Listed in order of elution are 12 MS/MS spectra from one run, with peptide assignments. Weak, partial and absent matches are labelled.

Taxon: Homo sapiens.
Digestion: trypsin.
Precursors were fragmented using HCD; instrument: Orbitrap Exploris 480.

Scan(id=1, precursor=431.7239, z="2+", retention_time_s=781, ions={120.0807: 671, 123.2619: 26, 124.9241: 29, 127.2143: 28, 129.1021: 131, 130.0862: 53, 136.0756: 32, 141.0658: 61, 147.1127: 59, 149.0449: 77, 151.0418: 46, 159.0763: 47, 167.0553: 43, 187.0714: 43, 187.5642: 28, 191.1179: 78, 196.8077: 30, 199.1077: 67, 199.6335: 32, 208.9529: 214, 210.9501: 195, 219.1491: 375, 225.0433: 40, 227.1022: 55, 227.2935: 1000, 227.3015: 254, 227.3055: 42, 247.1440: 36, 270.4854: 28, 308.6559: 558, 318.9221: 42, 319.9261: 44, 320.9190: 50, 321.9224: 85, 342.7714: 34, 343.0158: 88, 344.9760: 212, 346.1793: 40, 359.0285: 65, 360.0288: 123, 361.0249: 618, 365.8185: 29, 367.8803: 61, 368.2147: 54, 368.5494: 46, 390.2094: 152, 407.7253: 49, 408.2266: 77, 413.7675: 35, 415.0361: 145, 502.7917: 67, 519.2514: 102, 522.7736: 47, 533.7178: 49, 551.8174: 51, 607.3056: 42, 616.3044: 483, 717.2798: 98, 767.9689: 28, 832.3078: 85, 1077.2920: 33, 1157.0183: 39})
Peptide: KTNEWGK [very low, 30%]
Annotation: y3 = 390.2094 | y1-H2O = 129.1021 | y4 = 519.2514 | y1 = 147.1127 | y1-NH3 = 130.0862

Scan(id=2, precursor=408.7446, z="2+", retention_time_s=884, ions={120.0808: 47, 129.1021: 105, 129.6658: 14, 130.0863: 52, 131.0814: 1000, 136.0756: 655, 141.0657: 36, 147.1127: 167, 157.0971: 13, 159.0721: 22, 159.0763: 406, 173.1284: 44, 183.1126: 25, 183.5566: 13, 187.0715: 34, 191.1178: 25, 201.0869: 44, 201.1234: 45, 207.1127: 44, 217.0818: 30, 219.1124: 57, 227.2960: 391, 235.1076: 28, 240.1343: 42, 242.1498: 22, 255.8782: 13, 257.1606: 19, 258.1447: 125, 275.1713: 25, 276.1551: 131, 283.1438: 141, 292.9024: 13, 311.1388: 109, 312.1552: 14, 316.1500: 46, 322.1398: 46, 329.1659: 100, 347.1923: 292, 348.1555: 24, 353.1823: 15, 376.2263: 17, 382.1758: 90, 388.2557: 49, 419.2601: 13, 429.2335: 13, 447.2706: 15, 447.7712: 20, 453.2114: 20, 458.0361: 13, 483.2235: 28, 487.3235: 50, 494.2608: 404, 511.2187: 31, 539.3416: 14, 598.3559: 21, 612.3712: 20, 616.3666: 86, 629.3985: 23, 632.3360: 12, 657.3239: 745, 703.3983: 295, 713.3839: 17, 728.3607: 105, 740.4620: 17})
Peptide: ISEVLQK [high, 98%]
Annotation: y6 = 703.3983 | y1 = 147.1127 | y2-NH3 = 258.1447 | y1-H2O = 129.1021 | y5 = 616.3666 | y1-NH3 = 130.0863 | y4 = 487.3235 | y3 = 388.2557 | b2 = 201.1234 | a2 = 173.1284 | y2 = 275.1713 | b2-H2O = 183.1126 | y5-H2O = 598.3559 | y2-H2O = 257.1606 | b3-H2O = 312.1552 | b4 = 429.2335

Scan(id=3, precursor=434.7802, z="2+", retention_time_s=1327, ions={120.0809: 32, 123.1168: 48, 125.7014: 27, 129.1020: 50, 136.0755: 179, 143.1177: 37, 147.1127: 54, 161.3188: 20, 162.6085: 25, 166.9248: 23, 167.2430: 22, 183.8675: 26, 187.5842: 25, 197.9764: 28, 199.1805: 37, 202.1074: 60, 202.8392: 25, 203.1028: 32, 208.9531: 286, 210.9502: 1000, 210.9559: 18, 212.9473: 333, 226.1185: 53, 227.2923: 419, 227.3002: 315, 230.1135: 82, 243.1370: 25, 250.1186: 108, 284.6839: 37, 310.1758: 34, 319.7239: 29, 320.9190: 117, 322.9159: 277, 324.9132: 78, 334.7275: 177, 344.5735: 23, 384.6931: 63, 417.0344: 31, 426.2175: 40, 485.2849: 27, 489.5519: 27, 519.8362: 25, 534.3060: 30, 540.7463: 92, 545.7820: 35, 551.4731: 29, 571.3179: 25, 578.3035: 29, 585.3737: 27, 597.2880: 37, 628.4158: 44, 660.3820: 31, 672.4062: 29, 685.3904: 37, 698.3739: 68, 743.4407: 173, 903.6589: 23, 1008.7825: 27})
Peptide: not identified

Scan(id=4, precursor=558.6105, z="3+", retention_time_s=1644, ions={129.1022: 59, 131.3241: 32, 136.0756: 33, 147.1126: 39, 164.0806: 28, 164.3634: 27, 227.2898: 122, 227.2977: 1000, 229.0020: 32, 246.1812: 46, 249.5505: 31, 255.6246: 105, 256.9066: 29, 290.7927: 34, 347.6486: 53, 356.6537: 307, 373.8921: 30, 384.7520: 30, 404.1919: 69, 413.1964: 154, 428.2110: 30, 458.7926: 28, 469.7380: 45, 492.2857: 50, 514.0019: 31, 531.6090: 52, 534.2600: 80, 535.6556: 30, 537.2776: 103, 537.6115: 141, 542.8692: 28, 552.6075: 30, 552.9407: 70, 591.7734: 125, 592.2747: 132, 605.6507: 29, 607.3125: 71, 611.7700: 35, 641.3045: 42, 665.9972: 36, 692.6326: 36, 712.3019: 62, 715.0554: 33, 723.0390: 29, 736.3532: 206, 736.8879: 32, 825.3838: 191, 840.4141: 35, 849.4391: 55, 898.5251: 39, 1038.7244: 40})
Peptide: HTRDSDIIEDVM(+15.99)VK [high, 99%]
Annotation: b6++ = 356.6537 | y6 = 736.3532 | b7 = 825.3838 | b7++ = 413.1964 | p-CH4SO+++ iso1 = 537.6115 | b10++ iso1 = 592.2747 | b10++ = 591.7734 | b4++ = 255.6246 | p-CH4SO+++ = 537.2776 | b9++ = 534.2600 | y5 = 607.3125 | b7-H2O++ = 404.1919 | b6 = 712.3019 | y1-H2O = 129.1022 | y7 = 849.4391 | b6-H2O++ = 347.6486 | y4 = 492.2857 | y2 = 246.1812 | b8++ = 469.7380 | b11++ = 641.3045 | y1 = 147.1126 | y8-CH4SO = 898.5251 | p-H2O+++ = 552.6075

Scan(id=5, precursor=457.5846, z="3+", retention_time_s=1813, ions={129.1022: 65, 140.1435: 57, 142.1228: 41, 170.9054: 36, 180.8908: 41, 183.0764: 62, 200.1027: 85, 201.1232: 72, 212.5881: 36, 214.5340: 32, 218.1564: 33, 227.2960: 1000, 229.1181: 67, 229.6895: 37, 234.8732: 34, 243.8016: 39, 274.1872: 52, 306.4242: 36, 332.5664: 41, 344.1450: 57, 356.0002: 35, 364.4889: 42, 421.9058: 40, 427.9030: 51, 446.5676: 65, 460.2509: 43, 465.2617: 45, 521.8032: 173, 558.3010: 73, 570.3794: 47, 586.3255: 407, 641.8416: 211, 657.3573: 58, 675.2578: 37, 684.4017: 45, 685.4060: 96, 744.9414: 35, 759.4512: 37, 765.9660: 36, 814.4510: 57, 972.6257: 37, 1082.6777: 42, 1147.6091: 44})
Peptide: AQELARLEGEVR [fairly high, 90%]
Annotation: y10++ = 586.3255 | y11-NH3++ = 641.8416 | y9++ = 521.8032 | b2 = 200.1027 | b2-NH3 = 183.0764 | y2 = 274.1872 | y8++ = 465.2617 | y4 = 460.2509

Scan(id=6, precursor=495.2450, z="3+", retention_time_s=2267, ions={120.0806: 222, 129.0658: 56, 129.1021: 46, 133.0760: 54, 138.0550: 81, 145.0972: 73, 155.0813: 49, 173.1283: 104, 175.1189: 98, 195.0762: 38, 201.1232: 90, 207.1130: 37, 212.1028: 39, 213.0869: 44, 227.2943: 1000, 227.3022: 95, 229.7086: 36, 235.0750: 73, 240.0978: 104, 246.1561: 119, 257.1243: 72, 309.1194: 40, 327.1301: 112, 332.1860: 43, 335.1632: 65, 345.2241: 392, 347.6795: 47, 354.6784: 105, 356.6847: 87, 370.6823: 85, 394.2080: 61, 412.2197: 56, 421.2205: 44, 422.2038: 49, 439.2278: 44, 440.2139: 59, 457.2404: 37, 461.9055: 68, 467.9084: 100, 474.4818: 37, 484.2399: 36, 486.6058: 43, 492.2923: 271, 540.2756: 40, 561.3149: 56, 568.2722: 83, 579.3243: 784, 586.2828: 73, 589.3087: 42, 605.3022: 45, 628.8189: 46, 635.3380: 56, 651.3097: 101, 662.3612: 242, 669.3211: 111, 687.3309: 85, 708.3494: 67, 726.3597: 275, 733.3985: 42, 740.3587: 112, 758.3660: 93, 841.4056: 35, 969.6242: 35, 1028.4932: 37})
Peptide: QQSLETAM(+15.99)SFVAR [high, 99%]
Annotation: y5 = 579.3243 | y3 = 345.2241 | y6 = 726.3597 | y4 = 492.2923 | y6-CH4SO = 662.3612 | F immonium = 120.0806 | y2 = 246.1561 | b7-H2O = 740.3587 | b3-NH3 = 327.1301 | b6-H2O = 669.3211 | y6-H2O++ = 354.6784 | int. SL-CO = 173.1283 | b2-NH3 = 240.0978 | y1 = 175.1189 | b7 = 758.3660 | int. SL = 201.1232 | b6 = 687.3309 | b5-H2O = 568.2722 | b5 = 586.2828 | int. M(+15.99)S = 235.0750 | b2 = 257.1243 | y6-H2O = 708.3494 | b4-NH3 = 440.2139 | y5-H2O = 561.3149 | y11-H2O++ = 605.3022 | b4-H2O = 439.2278 | y7-CH4SO = 733.3985 | b4 = 457.2404 | b8-CH4SO = 841.4056

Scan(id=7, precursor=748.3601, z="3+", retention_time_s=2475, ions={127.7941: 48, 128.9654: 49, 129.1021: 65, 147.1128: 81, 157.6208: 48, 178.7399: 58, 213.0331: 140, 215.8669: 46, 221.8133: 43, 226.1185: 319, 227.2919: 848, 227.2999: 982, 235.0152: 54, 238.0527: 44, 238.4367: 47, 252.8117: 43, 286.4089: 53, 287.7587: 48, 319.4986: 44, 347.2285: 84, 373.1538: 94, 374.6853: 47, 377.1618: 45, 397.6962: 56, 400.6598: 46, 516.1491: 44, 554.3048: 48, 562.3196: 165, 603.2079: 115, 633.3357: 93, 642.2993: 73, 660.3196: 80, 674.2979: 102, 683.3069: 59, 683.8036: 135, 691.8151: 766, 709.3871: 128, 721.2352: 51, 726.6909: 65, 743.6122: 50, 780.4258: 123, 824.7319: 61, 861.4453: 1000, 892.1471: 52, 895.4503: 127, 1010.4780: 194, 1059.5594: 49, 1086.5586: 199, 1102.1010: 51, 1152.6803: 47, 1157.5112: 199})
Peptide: IYRAEDIPQM(+15.99)DDAFSQTVK [high, 99%]
Annotation: b7 = 861.4453 | y12++ = 691.8151 | int. PQ = 226.1185 | y10 = 1157.5112 | b9 = 1086.5586 | y9 = 1010.4780 | y5 = 562.3196 | y6 = 709.3871 | y8 = 895.4503 | y7 = 780.4258 | int. PQM(+15.99)DD = 603.2079 | int. PQM(+15.99) = 373.1538 | b5 = 633.3357 | y3 = 347.2285 | y1 = 147.1128 | y1-H2O = 129.1021 | y12-NH3++ = 683.3069 | b6++ = 374.6853

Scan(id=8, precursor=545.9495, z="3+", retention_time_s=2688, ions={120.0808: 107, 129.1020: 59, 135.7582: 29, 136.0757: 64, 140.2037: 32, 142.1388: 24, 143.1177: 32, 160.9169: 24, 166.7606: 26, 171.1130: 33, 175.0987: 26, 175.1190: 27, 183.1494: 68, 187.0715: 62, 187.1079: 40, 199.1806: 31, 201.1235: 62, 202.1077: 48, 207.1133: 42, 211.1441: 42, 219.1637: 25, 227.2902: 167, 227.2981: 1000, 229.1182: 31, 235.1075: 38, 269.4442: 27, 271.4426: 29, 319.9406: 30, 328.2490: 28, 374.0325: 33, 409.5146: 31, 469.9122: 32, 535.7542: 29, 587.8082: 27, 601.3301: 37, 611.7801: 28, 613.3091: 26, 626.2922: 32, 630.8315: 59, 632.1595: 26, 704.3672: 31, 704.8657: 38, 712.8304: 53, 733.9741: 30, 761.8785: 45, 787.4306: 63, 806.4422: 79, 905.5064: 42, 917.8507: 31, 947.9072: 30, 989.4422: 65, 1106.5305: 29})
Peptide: no peptide assigned

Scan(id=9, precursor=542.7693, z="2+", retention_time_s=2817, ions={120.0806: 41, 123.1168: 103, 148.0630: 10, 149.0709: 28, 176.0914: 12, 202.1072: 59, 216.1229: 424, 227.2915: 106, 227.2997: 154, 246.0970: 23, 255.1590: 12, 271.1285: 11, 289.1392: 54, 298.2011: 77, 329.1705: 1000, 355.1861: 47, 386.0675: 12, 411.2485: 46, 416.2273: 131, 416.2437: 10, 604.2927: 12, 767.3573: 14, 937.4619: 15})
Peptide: FGIYDIDNK [fairly high, 90%]
Annotation: F immonium = 120.0806 | y8 = 937.4619 | y6 = 767.3573 | y5 = 604.2927

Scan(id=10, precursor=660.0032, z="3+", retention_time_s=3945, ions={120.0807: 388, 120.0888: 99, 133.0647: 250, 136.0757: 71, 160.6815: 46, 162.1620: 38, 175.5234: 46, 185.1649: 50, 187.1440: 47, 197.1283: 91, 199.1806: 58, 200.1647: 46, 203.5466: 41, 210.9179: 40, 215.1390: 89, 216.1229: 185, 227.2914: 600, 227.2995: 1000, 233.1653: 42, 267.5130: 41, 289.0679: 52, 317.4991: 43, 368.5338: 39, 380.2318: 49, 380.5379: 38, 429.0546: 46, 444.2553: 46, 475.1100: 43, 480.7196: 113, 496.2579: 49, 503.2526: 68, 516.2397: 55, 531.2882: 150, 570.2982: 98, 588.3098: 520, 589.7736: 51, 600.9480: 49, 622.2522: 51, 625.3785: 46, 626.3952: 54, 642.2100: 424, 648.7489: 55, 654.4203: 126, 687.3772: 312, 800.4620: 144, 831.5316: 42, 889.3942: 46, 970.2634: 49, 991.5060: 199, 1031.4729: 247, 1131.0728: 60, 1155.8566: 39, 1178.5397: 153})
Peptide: LLEM(+15.99)EEQAAFLVGSATPR [fairly high, 90%]
Annotation: y6 = 588.3098 | F immonium = 120.0807 | y7 = 687.3772 | b9 = 1031.4729 | b10 = 1178.5397 | y5 = 531.2882 | y8 = 800.4620 | y6-H2O = 570.2982 | b4 = 503.2526 | a2 = 199.1806 | y4 = 444.2553 | b7 = 889.3942

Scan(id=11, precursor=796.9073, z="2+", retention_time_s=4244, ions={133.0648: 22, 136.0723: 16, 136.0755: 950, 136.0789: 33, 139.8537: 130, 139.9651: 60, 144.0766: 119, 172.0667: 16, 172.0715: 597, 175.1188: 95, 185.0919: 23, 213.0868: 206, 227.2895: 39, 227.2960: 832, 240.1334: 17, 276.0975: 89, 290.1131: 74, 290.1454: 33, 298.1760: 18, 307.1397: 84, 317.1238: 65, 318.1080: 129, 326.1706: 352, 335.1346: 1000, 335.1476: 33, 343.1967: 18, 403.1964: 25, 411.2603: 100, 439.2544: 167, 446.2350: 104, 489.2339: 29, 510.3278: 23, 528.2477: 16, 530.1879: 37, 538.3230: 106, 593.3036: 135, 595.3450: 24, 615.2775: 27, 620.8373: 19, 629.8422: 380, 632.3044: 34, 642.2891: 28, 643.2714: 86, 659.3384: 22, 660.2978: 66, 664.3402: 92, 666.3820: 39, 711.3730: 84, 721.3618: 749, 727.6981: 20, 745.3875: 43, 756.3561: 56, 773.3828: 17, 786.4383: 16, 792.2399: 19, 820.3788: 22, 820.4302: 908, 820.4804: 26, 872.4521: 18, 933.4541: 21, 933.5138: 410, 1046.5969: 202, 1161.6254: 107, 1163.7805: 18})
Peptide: NGYPDLIVGAFGVDR [high, 99%]
Annotation: b3 = 335.1346 | Y immonium = 136.0755 | y8 = 820.4302 | y7 = 721.3618 | b2 = 172.0715 | y9 = 933.5138 | y12++ = 629.8422 | int. PDL = 326.1706 | int. PD = 213.0868 | y10 = 1046.5969 | int. PDLI = 439.2544 | y5 = 593.3036 | b3-NH3 = 318.1080 | a2 = 144.0766 | y11 = 1161.6254 | int. PDLIV = 538.3230 | y4 = 446.2350 | y1 = 175.1188 | y6 = 664.3402 | b6-NH3 = 643.2714 | y13++ = 711.3730 | a3 = 307.1397 | b6 = 660.2978 | b3-H2O = 317.1238 | b7-NH3 = 756.3561 | a7 = 745.3875 | b5-NH3 = 530.1879 | a6 = 632.3044 | y2 = 290.1454 | int. YPDL = 489.2339 | b6-H2O = 642.2891 | int. PDLIVG = 595.3450 | int. PD-CO = 185.0919 | y12-H2O++ = 620.8373 | b8 = 872.4521 | b7 = 773.3828

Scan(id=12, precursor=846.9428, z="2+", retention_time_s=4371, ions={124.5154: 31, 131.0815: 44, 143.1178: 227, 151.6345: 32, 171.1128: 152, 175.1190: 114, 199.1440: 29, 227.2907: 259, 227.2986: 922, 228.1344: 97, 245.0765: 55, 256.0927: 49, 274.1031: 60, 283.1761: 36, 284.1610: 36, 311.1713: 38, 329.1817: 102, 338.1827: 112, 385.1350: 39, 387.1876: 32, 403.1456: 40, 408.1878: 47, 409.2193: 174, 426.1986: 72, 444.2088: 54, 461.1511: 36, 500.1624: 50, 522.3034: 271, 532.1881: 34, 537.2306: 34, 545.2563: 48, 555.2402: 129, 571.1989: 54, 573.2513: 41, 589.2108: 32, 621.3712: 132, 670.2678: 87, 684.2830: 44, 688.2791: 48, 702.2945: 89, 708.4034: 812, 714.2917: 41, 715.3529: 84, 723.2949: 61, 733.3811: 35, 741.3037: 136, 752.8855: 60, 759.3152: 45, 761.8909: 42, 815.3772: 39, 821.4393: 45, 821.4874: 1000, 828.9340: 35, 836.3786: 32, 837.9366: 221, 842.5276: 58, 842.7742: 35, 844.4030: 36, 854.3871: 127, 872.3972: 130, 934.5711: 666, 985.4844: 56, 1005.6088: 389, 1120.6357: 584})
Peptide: GLGTDEDAIISVLAYR [high, 99%]
Annotation: y7 = 821.4874 | y6 = 708.4034 | y8 = 934.5711 | y10 = 1120.6357 | y9 = 1005.6088 | y4 = 522.3034 | a2 = 143.1178 | p-H2O++ = 837.9366 | y3 = 409.2193 | b2 = 171.1128 | b8-H2O = 741.3037 | y5 = 621.3712 | b9 = 872.3972 | b6-H2O = 555.2402 | b9-H2O = 854.3871 | y1 = 175.1190 | y2 = 338.1827 | b4 = 329.1817 | b3 = 228.1344 | b7-H2O = 670.2678 | b5-H2O = 426.1986 | int. GTD = 274.1031 | y14-H2O++ = 752.8855 | b10 = 985.4844 | int. DE = 245.0765 | b5 = 444.2088 | int. GTD-H2O = 256.0927 | b7 = 688.2791 | a6 = 545.2563 | b8 = 759.3152 | y14++ = 761.8909 | b6 = 573.2513 | int. GTDE = 403.1456 | b4-H2O = 311.1713 | int. TDED = 461.1511 | a9 = 844.4030 | y13++ = 733.3811 | int. LGTD = 387.1876